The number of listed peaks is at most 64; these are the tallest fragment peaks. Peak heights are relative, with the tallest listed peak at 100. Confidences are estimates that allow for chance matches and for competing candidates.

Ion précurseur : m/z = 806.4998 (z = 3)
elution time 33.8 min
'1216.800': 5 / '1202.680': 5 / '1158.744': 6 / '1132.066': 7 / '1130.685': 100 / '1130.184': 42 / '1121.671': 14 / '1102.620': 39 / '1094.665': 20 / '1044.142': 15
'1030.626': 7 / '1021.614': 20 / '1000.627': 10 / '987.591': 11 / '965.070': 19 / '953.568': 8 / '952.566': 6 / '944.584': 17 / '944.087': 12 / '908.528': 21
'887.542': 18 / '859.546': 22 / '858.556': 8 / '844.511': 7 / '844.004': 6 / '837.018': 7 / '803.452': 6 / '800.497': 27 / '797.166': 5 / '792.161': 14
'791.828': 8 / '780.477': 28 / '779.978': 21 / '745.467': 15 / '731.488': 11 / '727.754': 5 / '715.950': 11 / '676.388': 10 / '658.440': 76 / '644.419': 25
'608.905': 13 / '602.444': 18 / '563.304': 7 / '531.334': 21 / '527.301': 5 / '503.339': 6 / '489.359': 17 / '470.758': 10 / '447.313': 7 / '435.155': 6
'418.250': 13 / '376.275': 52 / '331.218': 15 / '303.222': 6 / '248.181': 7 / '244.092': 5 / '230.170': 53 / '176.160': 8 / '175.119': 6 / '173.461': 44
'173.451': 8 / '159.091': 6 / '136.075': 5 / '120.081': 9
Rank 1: [TMT6plex]-TSLLTLEDVK[TMT6plex]QELIK[TMT6plex] [0.99]
PTMs: a TMT 6/10/11-plex tag on the N-terminus, a TMT 6/10/11-plex tag on K10 and a TMT 6/10/11-plex tag on K15 | Formula: C101[13C]12H196N21[15N]3O32 | Matched intensity: 63% | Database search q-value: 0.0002 | From protein: ATP-dependent RNA helicase DHX29 (DHX29, Q7Z478)
Explained peaks:
658.440,y7++
230.170,tag ion
376.275,y1+
1102.620,b8+
780.477,y9++
800.497,precursor-H2O+++
644.419,b4+
859.546,y5+
779.978,b10++
908.528,b12++
531.334,b3+
1021.614,b14++
965.070,b13++
887.542,y11++
602.444,y3+
489.359,y2+
944.584,y12++ isotope
745.467,b5+
331.218,b1+
1044.142,y14++
608.905,y6++
418.250,b2+
944.087,y12++
987.591,b7+
731.488,y4+
715.950,y8++
1000.627,y13++
858.556,b6+
837.018,y10++
844.511,b11++ isotope
844.004,b11++
503.339,a3+
303.222,a1+
1216.800,y6+

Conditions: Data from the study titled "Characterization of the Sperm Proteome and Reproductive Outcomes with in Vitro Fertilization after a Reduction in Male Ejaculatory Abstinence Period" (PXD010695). Sample: Homo sapiens. The sample: material: sperm from semen; clinical group: normal. The peptides result from digestion with trypsin. The fragmentation method was HCD, and the measurements were made on Orbitrap Fusion.